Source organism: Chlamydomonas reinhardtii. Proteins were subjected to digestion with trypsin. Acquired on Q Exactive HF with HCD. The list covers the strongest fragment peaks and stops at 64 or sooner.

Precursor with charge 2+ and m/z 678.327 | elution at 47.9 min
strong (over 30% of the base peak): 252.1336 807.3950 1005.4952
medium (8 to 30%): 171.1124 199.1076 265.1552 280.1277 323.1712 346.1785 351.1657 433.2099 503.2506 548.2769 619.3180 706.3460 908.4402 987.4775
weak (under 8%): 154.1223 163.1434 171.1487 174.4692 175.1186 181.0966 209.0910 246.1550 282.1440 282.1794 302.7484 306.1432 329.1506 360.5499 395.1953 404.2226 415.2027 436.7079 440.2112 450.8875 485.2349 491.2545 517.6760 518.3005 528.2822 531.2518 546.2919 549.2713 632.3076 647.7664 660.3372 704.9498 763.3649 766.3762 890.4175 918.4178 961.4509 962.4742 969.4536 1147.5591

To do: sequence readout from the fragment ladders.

The precursor, m/z 678.327 with charge state 2+, has neutral mass 1354.639 Da.

Starting from water plus a proton (19.018), the y series reads from the C-terminus:
y1 175.1186: +156.1008 = R
y2 246.1550: +71.0364 = A
y4 404.2226: +158.0676 = a mass that would fit A + S, or G + T
y5 491.2545: +87.0319 = S
y6 548.2769: +57.0224 = G
y7 619.3180: +71.0411 = A
y8 706.3460: +87.0280 = S
y9 807.3950: +101.0490 = T
y10 908.4402: +101.0452 = T
y11 1005.4952: +97.0550 = P
y13 1147.5591: +142.0639 = maybe A + A
From the final y ion to the whole peptide (MH+): 208.09 = a mass that would fit A + H

From a start of one proton (1.007), the b ions read from the N-terminal end:
b2 209.0910: +208.0837 = a mass that would fit A + H
b3 280.1277: +71.0367 = A
b4 351.1657: +71.0380 = A
b6 549.2713: +198.1056 = a mass that would fit P + T

Partial sequence: [208.0837]AAPTTSAGS[158.0676]AR.

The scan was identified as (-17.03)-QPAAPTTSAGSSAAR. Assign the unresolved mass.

The gap of 208.0837 is (-17.03)-QP, calculated 208.085.
The gap of 158.0676 is SA, calculated 158.069.
Its calculated mass is 1354.648 Da, and the precursor gives 1354.639.

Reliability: confident, 99%
Labelled peaks: 171.1124 (PT-CO internal) | 175.1186 (y1) | 181.0966 (a2) | 199.1076 (PT internal) | 209.0910 (b2) | 246.1550 (y2) | 252.1336 (a3) | 280.1277 (b3) | 323.1712 (a4) | 351.1657 (b4) | 395.1953 (y9-H2O(2+)) | 404.2226 (y4) | 491.2545 (y5) | 503.2506 (y11(2+)) | 531.2518 (b6-H2O) | 548.2769 (y6) | 549.2713 (b6) | 619.3180 (y7) | 632.3076 (b7-H2O) | 706.3460 (y8) | 807.3950 (y9) | 890.4175 (y10-H2O) | 908.4402 (y10) | 987.4775 (y11-H2O) | 1005.4952 (y11) | 1147.5591 (y13)